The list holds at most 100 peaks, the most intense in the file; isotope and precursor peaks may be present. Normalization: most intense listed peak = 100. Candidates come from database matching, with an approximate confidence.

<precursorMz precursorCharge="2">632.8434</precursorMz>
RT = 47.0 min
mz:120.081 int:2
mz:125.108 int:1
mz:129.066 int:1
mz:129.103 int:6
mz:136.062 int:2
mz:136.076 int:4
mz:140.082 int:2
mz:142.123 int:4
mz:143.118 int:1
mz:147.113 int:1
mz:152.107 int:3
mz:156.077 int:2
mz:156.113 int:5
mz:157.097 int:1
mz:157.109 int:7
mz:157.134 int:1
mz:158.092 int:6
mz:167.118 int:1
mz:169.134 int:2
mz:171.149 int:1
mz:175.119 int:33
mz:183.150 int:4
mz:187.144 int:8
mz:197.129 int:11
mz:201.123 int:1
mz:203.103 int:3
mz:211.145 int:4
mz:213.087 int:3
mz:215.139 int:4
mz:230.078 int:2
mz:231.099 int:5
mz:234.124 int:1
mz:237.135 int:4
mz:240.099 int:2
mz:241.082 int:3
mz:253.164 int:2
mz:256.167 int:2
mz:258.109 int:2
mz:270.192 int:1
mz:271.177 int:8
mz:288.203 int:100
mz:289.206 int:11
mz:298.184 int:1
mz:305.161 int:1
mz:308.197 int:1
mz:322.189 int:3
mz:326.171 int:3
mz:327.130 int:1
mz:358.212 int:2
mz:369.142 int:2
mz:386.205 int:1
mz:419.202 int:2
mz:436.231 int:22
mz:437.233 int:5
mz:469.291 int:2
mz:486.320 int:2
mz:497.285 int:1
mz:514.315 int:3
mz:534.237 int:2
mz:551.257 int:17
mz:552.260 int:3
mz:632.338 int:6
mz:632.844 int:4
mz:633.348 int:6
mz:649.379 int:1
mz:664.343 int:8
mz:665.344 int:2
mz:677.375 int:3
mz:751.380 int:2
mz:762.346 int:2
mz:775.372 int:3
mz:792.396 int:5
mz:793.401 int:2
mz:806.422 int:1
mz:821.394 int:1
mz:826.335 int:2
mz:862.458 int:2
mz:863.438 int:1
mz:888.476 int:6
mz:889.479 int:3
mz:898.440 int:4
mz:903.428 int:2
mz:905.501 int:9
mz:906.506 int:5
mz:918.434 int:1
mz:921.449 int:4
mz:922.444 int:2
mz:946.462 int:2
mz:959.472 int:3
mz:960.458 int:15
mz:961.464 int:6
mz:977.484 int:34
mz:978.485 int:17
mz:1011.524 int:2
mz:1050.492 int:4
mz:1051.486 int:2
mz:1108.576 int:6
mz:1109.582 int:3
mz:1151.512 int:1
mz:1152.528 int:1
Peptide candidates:
1. RPLFYQGDIR (firm)
Mods: none
Elemental formula: C58H89N17O15
Calculated mass: 1263.6724 Da
Share of listed intensity explained: 57%
Bonds covered: 8 of 9
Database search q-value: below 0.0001
Source protein: UDP-glucose 4-epimerase (galE, B4F0A8)
Location: 51-60
Species: Proteus mirabilis
Marked peaks: imm F 120.08; imm Y 136.08; y1-H2O 157.11; y1-NH3 158.09; y1 175.12; int. PL-CO 183.15; int. PL 211.15; b2-NH3 237.14; y2-H2O 270.19; y2-NH3 271.18; y2 288.20; y2 isotope 289.21; int. PLF 358.21; y3-NH3 386.21; a4 486.32; b4-NH3 497.29; b4 514.32; p 2+ 632.84; p 2+ isotope 633.35; a5 649.38; b5 677.38; y6 751.38; b7 862.46; y7 898.44; b8-H2O 959.47; b8-NH3 960.46; b8-NH3 isotope 961.46; b8 977.48; b8 isotope 978.49; y8 1011.52; y9 1108.58; y9 isotope 1109.58

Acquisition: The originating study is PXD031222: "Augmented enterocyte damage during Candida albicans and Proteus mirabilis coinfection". Species in the dataset: Candida albicans and Proteus mirabilis HI4320. Sample details: strain: HI4320; medium: KBM cell culture medium; treatment: none (unconditioned medium); time: 5 h. Proteins were digested with trypsin. Run on Q Exactive HF.